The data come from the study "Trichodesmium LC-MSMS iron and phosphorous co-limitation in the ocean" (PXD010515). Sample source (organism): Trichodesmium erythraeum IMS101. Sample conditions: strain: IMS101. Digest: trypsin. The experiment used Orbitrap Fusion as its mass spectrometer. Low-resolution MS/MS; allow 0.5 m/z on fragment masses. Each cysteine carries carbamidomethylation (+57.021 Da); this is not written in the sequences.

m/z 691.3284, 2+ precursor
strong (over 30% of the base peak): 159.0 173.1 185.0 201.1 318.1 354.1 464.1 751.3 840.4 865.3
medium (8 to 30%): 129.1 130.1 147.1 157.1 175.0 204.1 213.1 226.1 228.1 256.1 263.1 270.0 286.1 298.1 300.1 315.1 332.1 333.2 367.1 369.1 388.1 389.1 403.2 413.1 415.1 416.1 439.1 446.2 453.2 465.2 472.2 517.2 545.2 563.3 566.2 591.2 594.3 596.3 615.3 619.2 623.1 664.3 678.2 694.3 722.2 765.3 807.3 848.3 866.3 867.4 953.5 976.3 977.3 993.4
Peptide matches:
#1 SDWQNSFTQLR (0.99)
PTMs: none
Error: +0.0 ppm
Intensity explained: 21%
Bond coverage: 4 of 10
Measured neutral mass: 1380.642 Da
Fragment annotation: 159.0 = W immonium | 175.0 = y1 or a2 | 185.0 = b2-H2O | 389.1 = b3 | 517.2 = y4 or b4 | 664.3 = y5 | 751.3 = y6 | 865.3 = y7 | 866.3 = y7 isotope | 993.4 = y8